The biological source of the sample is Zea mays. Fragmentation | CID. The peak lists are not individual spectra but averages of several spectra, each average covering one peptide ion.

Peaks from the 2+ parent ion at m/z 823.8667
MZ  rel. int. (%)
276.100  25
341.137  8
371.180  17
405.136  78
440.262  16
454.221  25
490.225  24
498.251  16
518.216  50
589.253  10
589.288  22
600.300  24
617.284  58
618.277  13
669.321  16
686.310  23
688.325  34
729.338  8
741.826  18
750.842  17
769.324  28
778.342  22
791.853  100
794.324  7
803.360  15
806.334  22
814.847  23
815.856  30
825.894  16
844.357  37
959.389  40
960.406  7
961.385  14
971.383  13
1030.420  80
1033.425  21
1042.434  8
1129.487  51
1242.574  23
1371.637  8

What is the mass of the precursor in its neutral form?
M = (m/z − 1.00728) × 2 = 1645.719 Da.

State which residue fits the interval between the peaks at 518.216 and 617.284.
Gap of 99.068 observed, consistent with residue mass 99.068 for valine (V).

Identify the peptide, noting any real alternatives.
M(ox)QEIVADDEC(cam)HKR (confidence 99%)

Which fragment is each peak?
276.100 b2
341.137 b3-CH4SO
405.136 b3
440.262 y3
454.221 b4-CH4SO
490.225 a4
518.216 b4
589.288 a5
600.300 y4
617.284 b5
618.277 b5 M+1
686.310 y11^2
688.325 b6
729.338 y5
741.826 y12-NH3^2
791.853 prec-CH4SO^2
803.360 b7
814.847 prec-H2O^2
844.357 y6
959.389 y7
960.406 y7 M+1
1030.420 y8
1129.487 y9
1242.574 y10
1371.637 y11

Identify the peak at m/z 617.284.
At m/z 617.284: b5, corresponding to the first 5 residues (MQEIV), charge 1+.

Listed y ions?
y3, y4, y5, y6, y7, y8, y9, y10 and y11.